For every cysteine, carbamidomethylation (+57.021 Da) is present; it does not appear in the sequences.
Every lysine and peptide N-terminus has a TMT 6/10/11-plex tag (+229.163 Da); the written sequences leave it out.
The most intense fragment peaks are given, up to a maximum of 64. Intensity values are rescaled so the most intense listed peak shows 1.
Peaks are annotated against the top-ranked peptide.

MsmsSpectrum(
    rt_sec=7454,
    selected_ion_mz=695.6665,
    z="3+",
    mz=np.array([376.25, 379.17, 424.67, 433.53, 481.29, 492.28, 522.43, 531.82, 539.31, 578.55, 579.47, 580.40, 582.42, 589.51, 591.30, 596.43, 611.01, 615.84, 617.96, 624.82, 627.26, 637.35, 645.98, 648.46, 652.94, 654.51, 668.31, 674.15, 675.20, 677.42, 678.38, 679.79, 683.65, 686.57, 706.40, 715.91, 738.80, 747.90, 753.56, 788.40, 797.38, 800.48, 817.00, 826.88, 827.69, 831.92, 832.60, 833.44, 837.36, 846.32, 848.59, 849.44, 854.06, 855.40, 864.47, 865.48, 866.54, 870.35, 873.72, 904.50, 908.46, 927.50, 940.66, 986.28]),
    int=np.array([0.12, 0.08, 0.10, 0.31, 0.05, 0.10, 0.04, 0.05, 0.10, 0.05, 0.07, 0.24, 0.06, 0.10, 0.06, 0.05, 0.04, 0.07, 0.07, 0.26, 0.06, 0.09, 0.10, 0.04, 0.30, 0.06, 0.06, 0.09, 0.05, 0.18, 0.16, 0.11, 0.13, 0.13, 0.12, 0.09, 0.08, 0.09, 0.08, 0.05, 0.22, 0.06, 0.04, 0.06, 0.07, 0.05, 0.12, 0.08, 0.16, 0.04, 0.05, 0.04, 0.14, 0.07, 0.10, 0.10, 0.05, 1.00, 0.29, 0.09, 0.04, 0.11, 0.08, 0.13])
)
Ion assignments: 379.17 = y3+, 492.28 = y4+, 706.40 = y6+, 837.36 = y7+, 908.46 = y8+, 904.50 = b6+, 531.82 = b8++, 589.51 = b9++, 624.82 = b10++, 747.90 = b12++, 797.38 = b13++, 854.06 = b14++, 927.50 = b15++, 580.40 = b9-H2O++
Sequences that fit: {"LDLM[Oxidation]DAGTDAMDVLM[Oxidation]GR": 0.90}
Formula: C82[13C]4H146N21[15N]O31S3
Monoisotopic mass: 2083.9791 Da
Intensity explained: 25%
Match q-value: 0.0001
From protein: Dynamin-1-like protein (DNM1L, O00429)
Location: 217-233
Taxon: Homo sapiens
Neutral mass: 2083.978 Da

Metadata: In terms of species, the sample is from Homo sapiens. Sample conditions: fraction: 5. The sample was digested using trypsin. Acquisition: CID on Orbitrap Fusion Lumos. MS2 resolution: low (0.5 m/z tolerance).